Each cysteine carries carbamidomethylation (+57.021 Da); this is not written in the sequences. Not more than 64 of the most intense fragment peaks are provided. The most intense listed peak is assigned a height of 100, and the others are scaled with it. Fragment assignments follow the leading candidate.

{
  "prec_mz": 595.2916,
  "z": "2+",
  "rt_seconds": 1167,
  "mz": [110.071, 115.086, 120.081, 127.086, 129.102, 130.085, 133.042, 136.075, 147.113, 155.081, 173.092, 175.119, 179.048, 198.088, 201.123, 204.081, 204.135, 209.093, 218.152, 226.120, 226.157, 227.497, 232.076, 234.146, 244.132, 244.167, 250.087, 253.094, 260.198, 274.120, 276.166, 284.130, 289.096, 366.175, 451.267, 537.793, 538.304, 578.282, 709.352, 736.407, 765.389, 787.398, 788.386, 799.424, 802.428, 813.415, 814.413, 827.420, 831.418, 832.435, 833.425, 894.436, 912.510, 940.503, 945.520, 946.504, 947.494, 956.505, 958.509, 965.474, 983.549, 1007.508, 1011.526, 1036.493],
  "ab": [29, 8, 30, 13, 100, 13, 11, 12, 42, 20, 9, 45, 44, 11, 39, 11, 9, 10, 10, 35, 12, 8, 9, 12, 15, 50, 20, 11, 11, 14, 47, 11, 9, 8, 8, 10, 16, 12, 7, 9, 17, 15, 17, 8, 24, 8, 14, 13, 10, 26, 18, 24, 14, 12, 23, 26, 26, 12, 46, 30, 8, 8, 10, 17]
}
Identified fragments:
- y1, 179.048
- y2, 250.087
- y7, 802.428
- y9, 958.509
- b2, 232.076
- b3, 289.096
- b8, 827.420
- b9, 940.503
- b10, 1011.526
- a2, 204.081
- a8, 799.424
- a9, 912.510
- a10, 983.549
- C(cam) immonium, 133.042
Matches:
#1 ACGVSRPVIAC 99%
Mods: only the fixed ones; Chemical formula: C48H84N16O15S2; Theoretical neutral mass: 1188.5743 Da; Matched intensity: 19%; Cleavages seen: 6 of 10; Protein: NHP2-like protein 1 (SNU13, Q3B8S0); Organism: Bos taurus; Neutral mass: 1188.569 Da; Termini: one end was not made by the enzyme; Order not shown by the fragments: A1-C2, S5-V8

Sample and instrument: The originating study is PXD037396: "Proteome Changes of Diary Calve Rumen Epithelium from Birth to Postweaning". The analysed material came from Bos taurus. Sample conditions: strain: Holstein; material: rumen epithelium. The protease here was trypsin. Run on Q Exactive HF, fragmented with HCD.